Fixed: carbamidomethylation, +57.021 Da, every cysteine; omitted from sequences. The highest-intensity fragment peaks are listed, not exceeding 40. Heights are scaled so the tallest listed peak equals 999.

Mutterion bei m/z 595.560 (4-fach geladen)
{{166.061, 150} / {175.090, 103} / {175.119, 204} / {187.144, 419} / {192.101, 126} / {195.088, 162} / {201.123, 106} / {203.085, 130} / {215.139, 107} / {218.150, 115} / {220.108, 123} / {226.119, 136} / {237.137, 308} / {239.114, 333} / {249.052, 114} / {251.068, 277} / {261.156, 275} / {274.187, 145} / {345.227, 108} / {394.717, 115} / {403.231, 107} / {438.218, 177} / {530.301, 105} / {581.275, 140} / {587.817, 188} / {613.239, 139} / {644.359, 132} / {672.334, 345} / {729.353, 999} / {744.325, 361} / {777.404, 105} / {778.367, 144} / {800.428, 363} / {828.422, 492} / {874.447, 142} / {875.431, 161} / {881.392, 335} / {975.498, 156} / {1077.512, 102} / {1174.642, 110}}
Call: LRTEGDGVYTLN(deam)DKKQWINK (prob. 85%)
Elemental formula: C105H167N29O34
Calculated mass: 2378.2230 Da
Backbone bonds with an ion: 7 of 19
Residues the ladder does not order: L1-D6, Y9-T10, D13-I18, N19-K20
Labelled peaks:
  261.156 y2+
  530.301 y8++
  587.817 y9++
  644.359 y10++
  672.334 b6+
  729.353 b7+
  800.428 a8+
  828.422 b8+

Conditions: The biological source of the sample is Homo sapiens. Conditions of this sample: material: colon mucosa biopsy (sigmoid); clinical group: ulcerative colitis (non-inflamed tissue); method: nanoLC C18, Q Exactive Plus, positive DDA, label-free. The peptides come from proteins digested with trypsin. Fragmentation type: HCD.